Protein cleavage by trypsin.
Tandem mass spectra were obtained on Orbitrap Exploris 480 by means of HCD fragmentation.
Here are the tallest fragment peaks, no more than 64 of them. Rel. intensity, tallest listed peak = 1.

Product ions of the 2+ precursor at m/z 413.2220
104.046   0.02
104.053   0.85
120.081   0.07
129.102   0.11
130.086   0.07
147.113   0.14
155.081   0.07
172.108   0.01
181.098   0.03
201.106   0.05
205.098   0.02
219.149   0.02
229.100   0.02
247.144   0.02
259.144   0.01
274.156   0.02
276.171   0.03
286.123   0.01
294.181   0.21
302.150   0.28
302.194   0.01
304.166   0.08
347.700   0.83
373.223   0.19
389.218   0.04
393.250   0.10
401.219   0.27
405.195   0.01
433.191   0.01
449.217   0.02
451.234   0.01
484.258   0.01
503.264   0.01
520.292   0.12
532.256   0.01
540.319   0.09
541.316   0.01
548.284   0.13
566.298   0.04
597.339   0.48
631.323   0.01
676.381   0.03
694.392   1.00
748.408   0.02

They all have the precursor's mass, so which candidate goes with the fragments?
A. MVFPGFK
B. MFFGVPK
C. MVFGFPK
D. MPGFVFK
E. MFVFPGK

The answer is D. b and y ions with a match: 5 for A, 3 for B, 3 for C, 11 for D and 3 for E.

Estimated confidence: near certain, 99%
Interpreted peaks: 104.053 imm M, 120.081 imm F, 129.102 y1-H2O, 130.086 y1-NH3, 147.113 y1, 155.081 internal-PG, 201.106 a2, 205.098 internal-GF, 219.149 internal-FV-CO, 229.100 b2, 247.144 internal-FV, 276.171 y2-H2O, 286.123 b3, 294.181 y2, 302.150 internal-PGF, 304.166 internal-GFV, 347.700 y6++, 393.250 y3, 401.219 internal-PGFV, 405.195 a4, 433.191 b4, 451.234 internal-GFVF, 532.256 b5, 540.319 y4, 548.284 internal-PGFVF, 597.339 y5, 694.392 y6